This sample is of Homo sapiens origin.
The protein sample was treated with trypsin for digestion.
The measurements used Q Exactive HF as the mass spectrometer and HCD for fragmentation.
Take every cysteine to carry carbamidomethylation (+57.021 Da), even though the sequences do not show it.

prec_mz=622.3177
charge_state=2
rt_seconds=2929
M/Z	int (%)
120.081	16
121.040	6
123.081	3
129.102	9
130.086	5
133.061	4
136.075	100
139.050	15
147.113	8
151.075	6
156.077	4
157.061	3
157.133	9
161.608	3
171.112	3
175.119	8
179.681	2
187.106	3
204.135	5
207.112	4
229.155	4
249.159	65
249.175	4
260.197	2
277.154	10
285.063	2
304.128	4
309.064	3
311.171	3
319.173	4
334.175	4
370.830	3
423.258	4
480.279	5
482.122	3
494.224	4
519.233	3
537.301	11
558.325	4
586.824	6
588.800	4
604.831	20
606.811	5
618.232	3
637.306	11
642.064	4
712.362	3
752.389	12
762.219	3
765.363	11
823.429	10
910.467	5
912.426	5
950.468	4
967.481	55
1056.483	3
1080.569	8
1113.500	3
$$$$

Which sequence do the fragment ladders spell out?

For precursor m/z 622.3177 and charge 2+: neutral mass 1242.621 Da.

y series, C-terminal residue first, counted from water plus a proton (19.018):
y1 147.113: +128.095 = K
y2 260.197: +113.084 = L/I
y3 423.258: +163.061 = Y
y4 480.279: +57.021 = G
y5 537.301: +57.022 = G
y7 752.389: +215.088 = a gap consistent with N + T, or Q + S
y8 823.429: +71.040 = A
y9 910.467: +87.038 = S
y10 967.481: +57.014 = G
y11 1080.569: +113.088 = L/I
The last y ion falls 163.06 short of MH+, which corresponds to Y

The b series is read from the N-terminus and starts from a proton (1.007):
b2 277.154: +276.147 = a gap consistent with L/I + Y
b3 334.175: +57.021 = G

From these steps alone: YLGSA{215.088}GGYLK. L is written for L/I.

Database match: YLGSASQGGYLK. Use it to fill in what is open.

215.088 = SQ (calculated 215.091)
Peptide mass: 1242.624 Da (calculated).

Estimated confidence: 99%
Peak identities:
136.075  Y immonium
249.159  a2
967.481  y10
752.389  y7
537.301  y5
277.154  b2
823.429  y8
129.102  y1-H2O
1080.569  y11
147.113  y1
480.279  y4
130.086  y1-NH3
910.467  y9
423.258  y3
334.175  b3
171.112  LG internal
260.197  y2